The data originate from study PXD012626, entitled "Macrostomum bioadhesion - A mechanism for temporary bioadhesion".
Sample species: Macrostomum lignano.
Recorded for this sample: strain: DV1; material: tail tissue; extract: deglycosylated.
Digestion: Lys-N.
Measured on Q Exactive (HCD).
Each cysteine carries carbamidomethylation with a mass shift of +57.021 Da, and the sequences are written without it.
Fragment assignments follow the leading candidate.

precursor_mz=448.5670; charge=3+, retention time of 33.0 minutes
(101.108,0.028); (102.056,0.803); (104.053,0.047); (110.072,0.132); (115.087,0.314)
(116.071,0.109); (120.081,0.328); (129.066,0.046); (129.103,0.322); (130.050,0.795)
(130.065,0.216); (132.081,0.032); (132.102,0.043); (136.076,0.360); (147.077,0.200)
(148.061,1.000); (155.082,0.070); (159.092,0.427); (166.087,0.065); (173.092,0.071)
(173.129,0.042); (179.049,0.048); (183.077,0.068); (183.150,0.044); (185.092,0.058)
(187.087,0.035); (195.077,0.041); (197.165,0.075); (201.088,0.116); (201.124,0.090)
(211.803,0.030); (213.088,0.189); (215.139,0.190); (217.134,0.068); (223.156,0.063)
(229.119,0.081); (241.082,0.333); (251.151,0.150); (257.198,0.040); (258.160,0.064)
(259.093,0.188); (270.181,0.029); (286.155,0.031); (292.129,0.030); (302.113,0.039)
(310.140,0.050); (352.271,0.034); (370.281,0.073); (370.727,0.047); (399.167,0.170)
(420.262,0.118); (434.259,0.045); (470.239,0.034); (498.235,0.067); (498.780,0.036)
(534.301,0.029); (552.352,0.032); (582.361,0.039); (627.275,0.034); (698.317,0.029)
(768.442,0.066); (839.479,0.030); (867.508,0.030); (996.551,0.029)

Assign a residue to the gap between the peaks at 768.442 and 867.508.
The two peaks differ by 99.066; this matches valine (V), residue mass 99.068.

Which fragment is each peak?
- a(1), 101.108
- imm. E, 102.056
- b(2)++, 129.103
- y(1)-H2O, 130.050
- y(1), 148.061
- imm. W, 159.092
- b(2), 257.198
- y(2)-H2O, 259.093
- b(3)-H2O, 352.271
- b(3), 370.281
- internal PDW, 399.167
- b(7)++, 434.259
- internal PDWV, 498.235
- b(8)++, 498.780
- b(9)++, 534.301
- b(5), 582.361
- internal PDWVE, 627.275
- internal PDWVEA, 698.317
- b(6), 768.442
- b(7), 867.508
- b(8), 996.551

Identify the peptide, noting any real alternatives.
KKLPDWVEAEE (prob. 99%)

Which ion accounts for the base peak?
The peak at m/z 148.061 is the ion y(1), which here means the last residue (E), charge 1+.